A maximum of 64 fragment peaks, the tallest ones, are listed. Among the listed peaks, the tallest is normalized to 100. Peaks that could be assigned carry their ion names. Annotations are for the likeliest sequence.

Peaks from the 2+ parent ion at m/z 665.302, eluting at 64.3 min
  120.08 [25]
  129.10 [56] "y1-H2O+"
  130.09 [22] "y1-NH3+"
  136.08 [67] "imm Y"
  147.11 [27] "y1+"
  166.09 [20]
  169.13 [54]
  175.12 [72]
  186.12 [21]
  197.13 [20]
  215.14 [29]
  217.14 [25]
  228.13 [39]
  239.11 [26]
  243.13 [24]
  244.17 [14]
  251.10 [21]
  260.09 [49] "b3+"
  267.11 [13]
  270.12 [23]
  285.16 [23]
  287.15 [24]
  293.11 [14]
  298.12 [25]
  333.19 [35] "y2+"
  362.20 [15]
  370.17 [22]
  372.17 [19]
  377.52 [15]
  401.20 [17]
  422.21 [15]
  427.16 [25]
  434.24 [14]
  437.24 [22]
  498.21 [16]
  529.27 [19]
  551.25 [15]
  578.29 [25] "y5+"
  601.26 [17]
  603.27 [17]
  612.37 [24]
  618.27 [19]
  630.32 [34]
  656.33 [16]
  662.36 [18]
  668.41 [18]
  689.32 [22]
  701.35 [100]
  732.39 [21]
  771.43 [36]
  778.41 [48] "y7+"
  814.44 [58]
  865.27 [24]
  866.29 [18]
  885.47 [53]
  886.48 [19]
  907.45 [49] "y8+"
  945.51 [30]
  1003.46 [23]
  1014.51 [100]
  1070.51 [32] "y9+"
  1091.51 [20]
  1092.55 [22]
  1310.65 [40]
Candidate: SGDYELSSSAWK
Posterior probability: 0.99
Close rivals: none in contention
Chemical formula: C58H84N14O22 | Calculated mass: 1328.5885 Da | Intensity explained: 22% | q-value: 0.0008

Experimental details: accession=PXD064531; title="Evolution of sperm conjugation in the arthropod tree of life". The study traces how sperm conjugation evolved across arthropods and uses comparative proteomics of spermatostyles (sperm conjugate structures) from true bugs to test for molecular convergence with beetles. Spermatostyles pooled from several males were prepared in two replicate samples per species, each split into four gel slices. Experimental condition: organism: Cuerna striata; material: spermatostyles (pooled from several males); extract: SDS-PAGE gel slice, in-gel tryptic digest; fraction: gel slice 3. The protease here was trypsin. Instrument for these spectra: Orbitrap Fusion Lumos.